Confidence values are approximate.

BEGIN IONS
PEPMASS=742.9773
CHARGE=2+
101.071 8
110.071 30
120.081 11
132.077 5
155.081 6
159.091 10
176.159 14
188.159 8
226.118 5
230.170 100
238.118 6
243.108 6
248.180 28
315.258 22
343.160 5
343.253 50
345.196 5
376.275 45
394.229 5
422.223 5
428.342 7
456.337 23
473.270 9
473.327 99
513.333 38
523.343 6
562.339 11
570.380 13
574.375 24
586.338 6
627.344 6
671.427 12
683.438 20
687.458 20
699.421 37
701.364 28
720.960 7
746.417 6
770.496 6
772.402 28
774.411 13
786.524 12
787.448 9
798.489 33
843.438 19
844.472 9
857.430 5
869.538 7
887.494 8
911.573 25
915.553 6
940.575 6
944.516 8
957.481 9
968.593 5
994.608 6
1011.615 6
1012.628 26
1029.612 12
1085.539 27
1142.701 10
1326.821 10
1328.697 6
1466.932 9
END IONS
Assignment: (tmt)-LINEVLTPK(tmt)
P(correct): 0.99
Close rivals: none found
Calculated mass: 1483.9380 Da; Error: +1.4 ppm; Share of listed intensity explained: 55%; Backbone bonds with an ion: 8 of 8; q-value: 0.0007; Source protein: Radial spoke head 10 homolog B (NEMVEDRAFT_v1g175935, A7T074); Precursor neutral mass: 1483.940 Da; Order taken from the database: none
Interpreted peaks:
intact tag 230.170
a1 315.258
int(NEV) 343.160
b1 343.253
y1 376.275
a2 428.342
b2 456.337
y2 473.327
b3 570.380
y3 574.375
a4 671.427
y4 687.458
b4 699.421
a5 770.496
y5 786.524
b5 798.489
b6 911.573
b7-18 994.608
b7 1012.628
y7 1029.612
y8 1142.701

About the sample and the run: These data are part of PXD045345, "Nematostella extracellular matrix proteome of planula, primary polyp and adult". Species of origin: Nematostella vectensis. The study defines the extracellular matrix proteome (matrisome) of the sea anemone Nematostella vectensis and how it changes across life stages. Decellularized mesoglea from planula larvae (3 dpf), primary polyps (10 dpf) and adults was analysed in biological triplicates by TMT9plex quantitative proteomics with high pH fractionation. Sample conditions: material: decellularized mesoglea (extracellular matrix). The proteins underwent trypsin digestion. These spectra were measured on Q Exactive.